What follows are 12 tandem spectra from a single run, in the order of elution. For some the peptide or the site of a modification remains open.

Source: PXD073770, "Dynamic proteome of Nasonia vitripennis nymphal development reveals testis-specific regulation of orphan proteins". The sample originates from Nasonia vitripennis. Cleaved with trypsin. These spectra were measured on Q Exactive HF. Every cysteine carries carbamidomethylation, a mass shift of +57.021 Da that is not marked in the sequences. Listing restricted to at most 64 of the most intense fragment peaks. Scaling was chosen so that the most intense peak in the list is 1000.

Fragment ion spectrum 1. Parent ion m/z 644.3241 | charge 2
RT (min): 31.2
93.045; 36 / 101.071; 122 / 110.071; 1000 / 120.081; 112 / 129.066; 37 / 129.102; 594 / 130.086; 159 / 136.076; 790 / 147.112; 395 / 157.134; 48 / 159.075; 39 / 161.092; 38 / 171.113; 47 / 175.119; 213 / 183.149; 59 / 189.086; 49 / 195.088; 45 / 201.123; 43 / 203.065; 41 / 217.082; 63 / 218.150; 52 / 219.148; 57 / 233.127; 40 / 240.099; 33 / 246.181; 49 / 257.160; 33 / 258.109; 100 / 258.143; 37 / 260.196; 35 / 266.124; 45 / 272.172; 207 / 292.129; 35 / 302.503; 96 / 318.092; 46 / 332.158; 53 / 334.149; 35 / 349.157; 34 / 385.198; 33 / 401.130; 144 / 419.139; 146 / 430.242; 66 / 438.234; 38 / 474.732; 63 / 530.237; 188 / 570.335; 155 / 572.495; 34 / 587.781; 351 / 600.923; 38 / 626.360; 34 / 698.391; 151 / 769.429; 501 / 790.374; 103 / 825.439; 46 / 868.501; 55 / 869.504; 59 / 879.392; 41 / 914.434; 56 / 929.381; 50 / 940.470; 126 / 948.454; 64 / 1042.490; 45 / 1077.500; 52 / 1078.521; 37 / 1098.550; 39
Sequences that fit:
#1 SDDTVAQGQIPR via the M+1 peak	99%
Modifications: none
Cleavages seen: 8 of 11
Protein: Uncharacterized protein (A0A7M7GF75)
Location: 266-277
Order taken from the database: S1-D2, G8-I10
Fragment annotation:
immonium Q 101.071
y1 175.119
b2 203.065
y2 272.172
b3 318.092
b4-18 401.130
b4 419.139
y5 570.335
y6 698.391
y7 769.429
y8 868.501
y8 13C 869.504

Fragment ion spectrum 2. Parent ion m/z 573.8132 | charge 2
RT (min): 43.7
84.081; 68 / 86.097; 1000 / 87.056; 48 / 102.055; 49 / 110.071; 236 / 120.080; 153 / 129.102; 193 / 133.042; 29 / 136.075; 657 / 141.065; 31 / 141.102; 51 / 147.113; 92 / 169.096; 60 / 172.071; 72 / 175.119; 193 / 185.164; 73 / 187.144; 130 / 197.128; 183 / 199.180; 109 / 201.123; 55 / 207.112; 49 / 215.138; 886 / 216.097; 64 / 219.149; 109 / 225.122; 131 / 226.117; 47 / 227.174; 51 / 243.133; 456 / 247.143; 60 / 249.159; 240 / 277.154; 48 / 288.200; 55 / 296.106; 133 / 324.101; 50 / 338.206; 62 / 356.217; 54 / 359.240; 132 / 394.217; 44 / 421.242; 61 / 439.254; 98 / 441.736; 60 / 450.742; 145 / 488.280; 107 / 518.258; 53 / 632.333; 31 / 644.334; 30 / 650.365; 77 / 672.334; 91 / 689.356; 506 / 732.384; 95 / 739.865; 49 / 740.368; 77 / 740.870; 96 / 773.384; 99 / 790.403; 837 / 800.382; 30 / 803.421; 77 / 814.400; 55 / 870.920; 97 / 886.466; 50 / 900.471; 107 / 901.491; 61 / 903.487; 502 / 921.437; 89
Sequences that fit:
#1 ELLTNSEALR via the M+1 peak	99%
Modifications: none
Cleavages seen: 7 of 9
Protein: Ubiquilin-like protein (100114641, A0A7M7HEF8)
Location: 139-148
Order taken from the database: E1-L2, N5-S6
Fragment annotation:
immonium L/I 86.097
immonium N 87.056
a1 102.055
y1 175.119
LL-28 internal 199.180
a2 215.138
TN internal 216.097
b2-18 225.122
LL internal 227.174
b2 243.133
y2 288.200
b3-18 338.206
b3 356.217
y3 359.240
b4-18 439.254
y4 488.280
y6-17 672.334
y6 689.356
y7-17 773.384
y7 790.403
y8-17 886.466
y8 903.487

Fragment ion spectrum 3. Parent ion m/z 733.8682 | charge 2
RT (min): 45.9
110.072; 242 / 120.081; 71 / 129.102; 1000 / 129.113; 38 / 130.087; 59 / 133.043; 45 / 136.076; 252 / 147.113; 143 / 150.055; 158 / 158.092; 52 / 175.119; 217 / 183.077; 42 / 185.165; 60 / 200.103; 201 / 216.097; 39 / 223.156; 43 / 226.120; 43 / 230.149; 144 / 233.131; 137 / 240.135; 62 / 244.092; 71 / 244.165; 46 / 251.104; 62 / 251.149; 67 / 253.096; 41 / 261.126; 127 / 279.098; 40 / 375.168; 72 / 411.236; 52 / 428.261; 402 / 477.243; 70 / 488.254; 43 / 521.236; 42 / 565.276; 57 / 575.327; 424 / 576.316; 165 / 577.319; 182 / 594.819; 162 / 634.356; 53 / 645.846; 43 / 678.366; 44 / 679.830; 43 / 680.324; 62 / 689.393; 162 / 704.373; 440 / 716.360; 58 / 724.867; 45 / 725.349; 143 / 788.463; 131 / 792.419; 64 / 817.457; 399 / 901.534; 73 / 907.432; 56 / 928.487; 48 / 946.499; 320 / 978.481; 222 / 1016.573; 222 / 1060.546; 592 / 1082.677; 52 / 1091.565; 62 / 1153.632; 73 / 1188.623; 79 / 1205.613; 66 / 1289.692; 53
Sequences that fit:
#1 M(ox)LNIADSAVTTGTR via the M+1 peak	85%
Modifications: oxidation on M1
Cleavages seen: 6 of 13
Protein: Sema domain-containing protein (A0A7M7QRF8)
Location: 204-217
Order taken from the database: M1-L2, A5-D6, S7-A8, V9-T13
Fragment annotation:
immonium R 129.113
y1-17 158.092
y1 175.119
a2 233.131
b2 261.126
b3 375.168
b4 488.254
y6 634.356
y8 792.419
y10 978.481
y11 1091.565
y12 1205.613

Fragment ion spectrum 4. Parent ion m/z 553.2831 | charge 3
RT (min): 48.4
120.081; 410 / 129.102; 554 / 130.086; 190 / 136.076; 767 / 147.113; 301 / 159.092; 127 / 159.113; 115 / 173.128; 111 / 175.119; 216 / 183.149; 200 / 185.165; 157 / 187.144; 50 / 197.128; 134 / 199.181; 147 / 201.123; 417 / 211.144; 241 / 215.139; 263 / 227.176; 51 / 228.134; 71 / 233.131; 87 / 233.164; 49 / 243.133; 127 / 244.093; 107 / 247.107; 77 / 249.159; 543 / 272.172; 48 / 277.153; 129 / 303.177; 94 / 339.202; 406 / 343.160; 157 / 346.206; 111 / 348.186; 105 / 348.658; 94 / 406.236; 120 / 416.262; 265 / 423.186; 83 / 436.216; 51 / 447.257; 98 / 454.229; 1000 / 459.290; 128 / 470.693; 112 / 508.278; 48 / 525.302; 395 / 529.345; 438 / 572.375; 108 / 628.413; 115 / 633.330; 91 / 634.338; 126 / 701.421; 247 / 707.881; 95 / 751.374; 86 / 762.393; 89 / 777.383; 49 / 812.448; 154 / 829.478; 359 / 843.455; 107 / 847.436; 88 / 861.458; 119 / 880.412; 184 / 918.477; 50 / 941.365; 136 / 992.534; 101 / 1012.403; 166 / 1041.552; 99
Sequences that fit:
#1 QYGIHDEDAVILQR via the M+1 peak	75%
Fragment annotation:
immonium Y 136.076
y1 175.119
y2 303.177
b6-18^2 348.658
y3 416.262
b8-18^2 470.693
y4 529.345
y5 628.413
b8-17 941.365
b9-17 1012.403

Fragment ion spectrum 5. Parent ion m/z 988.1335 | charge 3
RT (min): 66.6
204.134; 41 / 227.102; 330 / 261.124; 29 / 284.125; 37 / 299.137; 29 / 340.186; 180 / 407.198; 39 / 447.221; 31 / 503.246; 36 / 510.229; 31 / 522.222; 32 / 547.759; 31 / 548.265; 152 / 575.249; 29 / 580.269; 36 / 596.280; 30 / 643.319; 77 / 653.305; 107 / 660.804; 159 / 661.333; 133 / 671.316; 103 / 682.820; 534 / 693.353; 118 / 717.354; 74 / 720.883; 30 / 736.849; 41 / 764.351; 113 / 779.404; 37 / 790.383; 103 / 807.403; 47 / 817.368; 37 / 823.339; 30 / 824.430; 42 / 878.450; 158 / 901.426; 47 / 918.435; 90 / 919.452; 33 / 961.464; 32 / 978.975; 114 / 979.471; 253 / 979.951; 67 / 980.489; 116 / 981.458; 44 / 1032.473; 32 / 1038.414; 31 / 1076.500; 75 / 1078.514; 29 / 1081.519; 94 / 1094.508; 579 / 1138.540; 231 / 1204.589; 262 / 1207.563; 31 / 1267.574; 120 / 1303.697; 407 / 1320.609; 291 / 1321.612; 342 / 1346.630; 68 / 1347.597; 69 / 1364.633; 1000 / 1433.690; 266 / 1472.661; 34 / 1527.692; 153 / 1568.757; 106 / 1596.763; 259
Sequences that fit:
#1 IEAEHINATDPELYPEGYQELTNEGK via the M+2 peak	99%
Modifications: none
Cleavages seen: 18 of 25
Protein: acid phosphatase (A0A7M7Q6L3)
Location: 47-72
Order taken from the database: I1-H5, E20-L21, N23-E24, G25-K26
Fragment annotation:
y2 204.134
PE internal 227.102
YP internal 261.124
PEG internal 284.125
PEL internal 340.186
y4 447.221
PELY internal 503.246
b10^2 547.759
y5 548.265
PEGYQ internal 575.249
b5 580.269
b11^2 596.280
b12^2 660.804
y12^2 682.820
b6 693.353
b13^2 717.354
y13^2 764.351
a7 779.404
y7 790.383
b7 807.403
b8 878.450
y8-17 901.426
y8 918.435
b9-18 961.464
b9 979.471
parent-18^3 981.458
b10-18 1076.500
y9 1081.519
b10 1094.508
y10 1138.540
y11 1267.574
b12 1320.609
b12 13C 1321.612
y12-18 1346.630
y12-17 1347.597
y12 1364.633
b13 1433.690
y13 1527.692
a14 1568.757
b14 1596.763

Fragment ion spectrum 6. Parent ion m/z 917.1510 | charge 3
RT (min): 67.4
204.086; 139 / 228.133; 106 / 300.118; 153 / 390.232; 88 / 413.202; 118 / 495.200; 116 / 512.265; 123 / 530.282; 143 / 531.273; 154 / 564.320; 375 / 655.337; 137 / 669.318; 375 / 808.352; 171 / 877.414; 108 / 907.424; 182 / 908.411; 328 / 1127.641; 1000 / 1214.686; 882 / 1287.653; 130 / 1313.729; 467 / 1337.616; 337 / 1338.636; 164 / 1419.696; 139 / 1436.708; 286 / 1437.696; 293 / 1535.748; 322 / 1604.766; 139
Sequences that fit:
#1 ESTLVIAEHNNEVVSPITQNALTAAK	60%
Fragment annotation:
b3-18 300.118
y4 390.232
b4-18 413.202
b5-18 512.265
b5 530.282
y11^2 564.320
b12^2 669.318
y11 1127.641
y12 1214.686
y13 1313.729
b12 1337.616
b13-17 1419.696
b13 1436.708
b14 1535.748
b15-18 1604.766

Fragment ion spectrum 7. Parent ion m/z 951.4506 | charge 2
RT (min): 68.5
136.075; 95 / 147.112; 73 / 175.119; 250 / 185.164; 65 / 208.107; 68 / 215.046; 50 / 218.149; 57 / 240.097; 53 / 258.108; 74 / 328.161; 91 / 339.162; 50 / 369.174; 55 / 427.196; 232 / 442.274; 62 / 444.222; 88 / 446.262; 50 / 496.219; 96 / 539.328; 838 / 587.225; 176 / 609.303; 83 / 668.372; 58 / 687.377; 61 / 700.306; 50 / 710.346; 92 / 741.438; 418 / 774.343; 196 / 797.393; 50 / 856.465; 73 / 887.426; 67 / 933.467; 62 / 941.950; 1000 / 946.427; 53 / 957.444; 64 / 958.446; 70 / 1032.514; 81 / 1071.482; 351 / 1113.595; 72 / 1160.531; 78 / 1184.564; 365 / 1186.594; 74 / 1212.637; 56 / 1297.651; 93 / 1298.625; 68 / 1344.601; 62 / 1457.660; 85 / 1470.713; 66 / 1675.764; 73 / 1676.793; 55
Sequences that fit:
#1 QPFACIINCEEPPAVR via the M+1 peak	90%
Modifications: only the fixed ones
Cleavages seen: 10 of 15
Protein: C-type lectin domain-containing protein (A0A7M7QLH5)
Location: 449-464
Order taken from the database: Q1-P2, F3-A4, C9-E10, P13-V15
Fragment annotation:
y1 175.119
b2-18 208.107
b4-17 427.196
y4 442.274
b4 444.222
y5 539.328
b5-17 587.225
y6 668.372
b6-17 700.306
parent-18^2 941.950
y8 957.444
y8 13C 958.446
y9 1071.482
y10 1184.564
y11 1297.651
y12 1457.660
y14 1675.764

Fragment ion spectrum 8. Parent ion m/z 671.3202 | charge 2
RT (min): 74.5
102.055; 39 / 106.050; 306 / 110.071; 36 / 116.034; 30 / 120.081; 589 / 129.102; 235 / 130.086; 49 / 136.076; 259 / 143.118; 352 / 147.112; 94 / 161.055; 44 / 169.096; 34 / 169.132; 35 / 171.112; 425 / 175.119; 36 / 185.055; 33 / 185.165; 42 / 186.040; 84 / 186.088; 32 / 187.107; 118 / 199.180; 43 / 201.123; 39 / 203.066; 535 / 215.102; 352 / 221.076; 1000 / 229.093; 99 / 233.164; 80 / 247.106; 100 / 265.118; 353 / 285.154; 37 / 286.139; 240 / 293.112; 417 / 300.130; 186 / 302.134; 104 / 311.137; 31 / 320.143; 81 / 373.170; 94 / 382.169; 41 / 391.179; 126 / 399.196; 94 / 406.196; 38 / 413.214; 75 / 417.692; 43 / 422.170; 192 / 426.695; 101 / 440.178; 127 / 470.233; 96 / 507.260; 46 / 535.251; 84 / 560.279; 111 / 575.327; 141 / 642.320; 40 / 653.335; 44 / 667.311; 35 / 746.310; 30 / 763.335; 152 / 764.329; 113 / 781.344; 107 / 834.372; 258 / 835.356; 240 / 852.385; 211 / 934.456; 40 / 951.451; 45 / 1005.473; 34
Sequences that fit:
#1 EYFINNAVAVDS	99%
Modifications: none
Cleavages seen: 9 of 11
Order taken from the database: E1-Y2, I4-N5
Fragment annotation:
a1 102.055
y1 106.050
immonium F 120.081
immonium Y 136.076
AV-28 internal 143.118
AV internal 171.112
NA internal 186.088
VD-28 internal 187.107
y2-18 203.066
VD internal 215.102
y2 221.076
NN internal 229.093
a2 265.118
NAV internal 285.154
AVD internal 286.139
b2 293.112
NNA internal 300.130
y3-18 302.134
YF internal 311.137
y3 320.143
y4-18 373.170
y4 391.179
NNAV internal 399.196
INNA internal 413.214
b3-18 422.170
b3 440.178
b4-18 535.251
b5 667.311
b6-18 763.335
b6-17 764.329
b6 781.344
b7-18 834.372
b7-17 835.356
b7 852.385
b8 951.451
b9-17 1005.473

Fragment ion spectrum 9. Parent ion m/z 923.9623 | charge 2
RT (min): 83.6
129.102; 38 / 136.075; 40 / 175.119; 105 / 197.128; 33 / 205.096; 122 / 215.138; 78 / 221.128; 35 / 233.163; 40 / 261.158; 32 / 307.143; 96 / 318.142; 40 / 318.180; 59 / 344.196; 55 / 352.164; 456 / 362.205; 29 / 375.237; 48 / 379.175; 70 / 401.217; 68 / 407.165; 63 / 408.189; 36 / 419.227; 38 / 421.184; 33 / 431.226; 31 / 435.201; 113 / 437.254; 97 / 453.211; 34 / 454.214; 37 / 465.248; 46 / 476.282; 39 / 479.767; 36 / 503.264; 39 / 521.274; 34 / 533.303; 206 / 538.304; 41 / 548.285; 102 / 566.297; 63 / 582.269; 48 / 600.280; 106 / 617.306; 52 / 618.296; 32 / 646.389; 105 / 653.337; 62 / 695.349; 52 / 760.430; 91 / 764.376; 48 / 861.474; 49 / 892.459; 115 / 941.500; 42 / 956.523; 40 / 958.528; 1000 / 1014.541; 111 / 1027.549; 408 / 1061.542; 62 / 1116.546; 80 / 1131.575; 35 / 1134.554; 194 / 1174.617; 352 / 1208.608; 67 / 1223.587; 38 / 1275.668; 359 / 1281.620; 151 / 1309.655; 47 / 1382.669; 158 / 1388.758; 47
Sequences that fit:
#1 FGFLTFCP(ox)TNLGTTVR	75%
Fragment annotation:
y1 175.119
b2 205.096
GFL internal 318.180
FLT-18 internal 344.196
b3 352.164
FLT internal 362.205
y3 375.237
GFLT internal 419.227
a4 437.254
b4 465.248
y4 476.282
y5 533.303
a5 538.304
b5-18 548.285
b5 566.297
y6 646.389
b6-18 695.349
y7 760.430
y8 861.474
y10-18 1116.546
y10 1134.554
y11 1281.620
y12 1382.669

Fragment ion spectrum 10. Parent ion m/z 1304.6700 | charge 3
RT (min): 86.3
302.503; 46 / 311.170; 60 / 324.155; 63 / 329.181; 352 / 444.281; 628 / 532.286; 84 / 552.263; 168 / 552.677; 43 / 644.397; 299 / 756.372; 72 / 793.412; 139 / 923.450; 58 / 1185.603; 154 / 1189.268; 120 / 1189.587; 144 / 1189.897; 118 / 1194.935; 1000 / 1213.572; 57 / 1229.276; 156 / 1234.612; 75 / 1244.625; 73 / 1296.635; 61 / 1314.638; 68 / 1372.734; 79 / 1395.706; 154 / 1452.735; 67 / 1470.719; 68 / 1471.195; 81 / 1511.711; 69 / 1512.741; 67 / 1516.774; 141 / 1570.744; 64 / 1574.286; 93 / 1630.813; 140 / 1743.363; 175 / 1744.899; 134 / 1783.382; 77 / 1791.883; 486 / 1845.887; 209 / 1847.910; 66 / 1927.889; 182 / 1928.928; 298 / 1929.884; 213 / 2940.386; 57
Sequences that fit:
#1 NLTPPELDQIYEQGQILLSEQEKEENIDSLPSLK via the M+1 peak	90%
Modifications: none
Cleavages seen: 9 of 33
Protein: Presequence protease, mitochondrial (A0A7M7PZH9)
Location: 539-572
Order taken from the database: N1-T3, P5-I10, Y11-Q13, G14-L18, S19-E22, E24-D28, S29-L30, P31-K34
Fragment annotation:
b3-18 311.170
PPE internal 324.155
b3 329.181
y4 444.281
PPELD internal 552.263
y6 644.397
y16^2 923.450
y21^2 1185.603
y31^3 1194.935
y11 1244.625
y12 1372.734
y24^2 1395.706
b26-17^2 1511.711
y30^2 1743.363
y31-17^2 1783.382
y31^2 1791.883
y16 1845.887

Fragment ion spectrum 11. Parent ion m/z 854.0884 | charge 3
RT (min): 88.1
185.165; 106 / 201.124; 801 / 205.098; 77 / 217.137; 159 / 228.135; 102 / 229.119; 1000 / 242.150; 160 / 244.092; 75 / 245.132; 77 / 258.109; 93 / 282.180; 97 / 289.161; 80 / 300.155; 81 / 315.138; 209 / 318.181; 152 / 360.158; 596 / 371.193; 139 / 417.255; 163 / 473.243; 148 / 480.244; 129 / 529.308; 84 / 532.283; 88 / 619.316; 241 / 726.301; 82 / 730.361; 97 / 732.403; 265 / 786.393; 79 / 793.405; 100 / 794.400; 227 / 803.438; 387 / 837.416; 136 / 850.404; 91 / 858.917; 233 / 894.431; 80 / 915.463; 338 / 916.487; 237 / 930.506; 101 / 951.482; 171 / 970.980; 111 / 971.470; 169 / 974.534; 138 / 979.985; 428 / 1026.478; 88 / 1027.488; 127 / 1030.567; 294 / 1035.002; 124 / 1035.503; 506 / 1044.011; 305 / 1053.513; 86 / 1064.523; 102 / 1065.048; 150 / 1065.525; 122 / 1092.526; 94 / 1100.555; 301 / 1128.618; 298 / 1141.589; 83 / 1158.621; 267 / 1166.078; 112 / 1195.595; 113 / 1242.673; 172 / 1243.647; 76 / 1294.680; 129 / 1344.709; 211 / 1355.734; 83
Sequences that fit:
#1 DLMLQELENEWQNLALSDKNR via the M+1 peak	99%
Modifications: none
Cleavages seen: 16 of 20
Order taken from the database: D1-L2, N9-E10, N13-L14, N20-R21
Fragment annotation:
a2 201.124
LM-28 internal 217.137
NL internal 228.135
b2 229.119
LQ internal 242.150
EN internal 244.092
LM internal 245.132
QE internal 258.109
y2 289.161
b3 360.158
LQE internal 371.193
y3 417.255
b4 473.243
y4 532.283
y5 619.316
y6 732.403
y13^2 794.400
y7 803.438
y14-17^2 850.404
y14^2 858.917
y15^2 915.463
y16-18^2 970.980
y16-17^2 971.470
y16^2 979.985
y9 1030.567
y17-18^2 1035.002
y17-17^2 1035.503
y17^2 1044.011
y18^2 1100.555
y10-17 1141.589
y10 1158.621
y19^2 1166.078
y11 1344.709

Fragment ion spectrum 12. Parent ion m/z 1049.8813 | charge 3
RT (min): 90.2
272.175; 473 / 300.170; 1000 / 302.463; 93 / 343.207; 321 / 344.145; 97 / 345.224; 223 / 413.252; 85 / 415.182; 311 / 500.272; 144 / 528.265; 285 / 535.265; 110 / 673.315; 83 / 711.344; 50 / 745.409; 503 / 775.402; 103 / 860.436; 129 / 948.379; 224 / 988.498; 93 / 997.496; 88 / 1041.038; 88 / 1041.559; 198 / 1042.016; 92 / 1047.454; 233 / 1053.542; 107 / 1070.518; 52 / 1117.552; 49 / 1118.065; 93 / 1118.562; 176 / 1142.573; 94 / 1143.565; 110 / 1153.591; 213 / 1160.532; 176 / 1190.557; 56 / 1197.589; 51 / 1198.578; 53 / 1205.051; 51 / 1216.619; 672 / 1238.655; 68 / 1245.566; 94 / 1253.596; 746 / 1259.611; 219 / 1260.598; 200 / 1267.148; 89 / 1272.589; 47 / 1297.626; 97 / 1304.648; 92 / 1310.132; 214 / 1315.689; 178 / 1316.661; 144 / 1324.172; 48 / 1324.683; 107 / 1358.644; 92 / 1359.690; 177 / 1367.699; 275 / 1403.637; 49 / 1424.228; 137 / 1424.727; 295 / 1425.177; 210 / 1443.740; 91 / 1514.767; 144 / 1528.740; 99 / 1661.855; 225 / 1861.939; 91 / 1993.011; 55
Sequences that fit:
#1 IWISNGGLAEIMTVFAQVPMKDPITGETK via the M+1 peak	98%
Modifications: none
Cleavages seen: 18 of 28
Protein: Very long-chain specific acyl-CoA dehydrogenase, mitochondrial (A0A7M7G2G8)
Location: 228-256
Order taken from the database: I1-W2, G7-L8, T13-V14, P19-K21, P23-I24, T25-K29
Fragment annotation:
a2 272.175
b2 300.170
b3 413.252
y5 535.265
b7-17 711.344
y7 745.409
y8 860.436
y18-17^2 988.498
y19^2 1053.542
y20^2 1118.065
y20^2 13C 1118.562
y21^2 1153.591
y11 1216.619
y23^2 1238.655
y24^2 1267.148
y12 1315.689
y25^2 1324.172
y25^2 13C 1324.683
y26^2 1367.699
y27^2 1424.228
y27^2 13C 1424.727
y13 1443.740
y14 1514.767
y15 1661.855
y17 1861.939
y18 1993.011